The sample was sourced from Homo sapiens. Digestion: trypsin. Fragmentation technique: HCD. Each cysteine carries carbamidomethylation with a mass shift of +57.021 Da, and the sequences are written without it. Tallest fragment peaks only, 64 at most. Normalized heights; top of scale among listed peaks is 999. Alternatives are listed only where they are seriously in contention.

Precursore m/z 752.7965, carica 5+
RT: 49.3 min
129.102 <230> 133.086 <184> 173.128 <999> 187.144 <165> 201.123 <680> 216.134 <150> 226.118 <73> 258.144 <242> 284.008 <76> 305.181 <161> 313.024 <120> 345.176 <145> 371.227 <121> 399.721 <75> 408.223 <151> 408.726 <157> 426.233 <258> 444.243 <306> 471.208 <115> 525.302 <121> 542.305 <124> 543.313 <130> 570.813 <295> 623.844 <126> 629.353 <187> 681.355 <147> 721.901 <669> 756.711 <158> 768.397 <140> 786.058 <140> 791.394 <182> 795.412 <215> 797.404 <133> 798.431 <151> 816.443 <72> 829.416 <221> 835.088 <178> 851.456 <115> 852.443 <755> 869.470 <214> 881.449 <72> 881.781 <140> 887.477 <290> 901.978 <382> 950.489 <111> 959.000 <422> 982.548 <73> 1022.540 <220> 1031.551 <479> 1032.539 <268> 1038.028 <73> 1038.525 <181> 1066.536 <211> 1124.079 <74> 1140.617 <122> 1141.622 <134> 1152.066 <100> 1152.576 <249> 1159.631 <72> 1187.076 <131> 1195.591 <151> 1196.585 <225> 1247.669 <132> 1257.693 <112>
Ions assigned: {"129.102": "y1-H2O", "173.128": "a2", "201.123": "b2", "216.134": "y2-H2O", "258.144": "b3", "305.181": "y3", "345.176": "b4", "371.227": "int. SVAL", "408.223": "y8-H2O++", "408.726": "y8-H2O++ M+1", "426.233": "b5-H2O", "444.243": "b5", "525.302": "b6-H2O", "543.313": "b6", "623.844": "y12++", "721.901": "y14++", "768.397": "y23+++", "795.412": "y15++", "797.404": "y24+++", "798.431": "b9-H2O", "816.443": "b9", "835.088": "y25+++", "852.443": "y16++", "869.470": "b10-H2O", "887.477": "b10", "901.978": "y17++", "950.489": "y18-NH3++", "959.000": "y18++", "982.548": "b11-H2O", "1031.551": "y10", "1038.028": "y20++", "1066.536": "y21++", "1140.617": "b13-H2O", "1141.622": "y11-H2O", "1152.066": "y23++", "1152.576": "y23++ M+1", "1159.631": "y11", "1187.076": "y24-NH3++", "1195.591": "y24++", "1257.693": "b14"}
Candidate: TVGSVVSSVALTGVLSGNGGTNVNM[+15.9949]PVSKPTSWAAIASK 0.99
Source protein: YTH domain-containing family protein 1 (YTHDF1, Q9BYJ9) | Protein positions: 202-240 | Measured neutral mass: 3758.946 Da